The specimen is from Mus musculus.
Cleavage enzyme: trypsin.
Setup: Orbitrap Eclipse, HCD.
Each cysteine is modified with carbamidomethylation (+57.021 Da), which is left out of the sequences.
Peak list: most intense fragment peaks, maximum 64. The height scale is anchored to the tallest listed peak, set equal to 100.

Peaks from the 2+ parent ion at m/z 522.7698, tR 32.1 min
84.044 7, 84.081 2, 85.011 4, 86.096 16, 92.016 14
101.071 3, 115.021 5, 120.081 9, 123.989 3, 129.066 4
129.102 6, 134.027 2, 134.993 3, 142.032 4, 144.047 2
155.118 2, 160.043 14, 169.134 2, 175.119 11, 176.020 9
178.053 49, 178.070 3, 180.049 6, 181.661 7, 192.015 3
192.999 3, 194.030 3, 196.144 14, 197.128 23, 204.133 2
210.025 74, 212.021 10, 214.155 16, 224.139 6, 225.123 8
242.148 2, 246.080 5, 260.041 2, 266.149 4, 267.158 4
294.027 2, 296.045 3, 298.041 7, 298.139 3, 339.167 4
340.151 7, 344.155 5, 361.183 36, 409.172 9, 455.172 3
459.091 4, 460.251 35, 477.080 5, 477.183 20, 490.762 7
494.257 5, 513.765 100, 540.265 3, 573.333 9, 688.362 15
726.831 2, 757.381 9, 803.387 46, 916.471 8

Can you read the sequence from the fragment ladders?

The neutral mass of the precursor (m/z 522.7698, 2+) is 1043.525 Da.

y ladder from the C-terminus, baseline water + proton = 19.018:
y1 175.119: +156.101 = R
y? 361.183: +186.064 = a gap that could be W, or A + D, or E + G
y? 460.251: +99.068 = V
y? 573.333: +113.082 = L/I
y? 688.362: +115.029 = a gap consistent with D
y? 803.387: +115.025 = D
y? 916.471: +113.084 = L/I
What remains between the final y ion and the whole peptide (MH+)? 128.06 = Q

What the steps support is QLD[115.029]LV[186.064]R; they leave the rest open. L stands for leucine or isoleucine, which have the same mass.

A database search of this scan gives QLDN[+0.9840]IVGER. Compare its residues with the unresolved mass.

- N[+0.9840]: calculated 115.027, observed 115.029
- GE: calculated 186.064, observed 186.064
Whole peptide: calculated 1043.525 Da, measured 1043.525.

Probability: 99%
Annotated peaks:
imm(E-H2O) 84.04
imm(L/I) 86.10
a1 101.07
y1 175.12
a2 214.16
b2-H2O 224.14
b2-NH3 225.12
b2 242.15
b3-H2O 339.17
b3-NH3 340.15
y3-NH3 344.16
y3 361.18
b4-NH3 455.17
y4 460.25
prec-H2O++ 513.77
y5 573.33
y6 688.36
y7 803.39
y8 916.47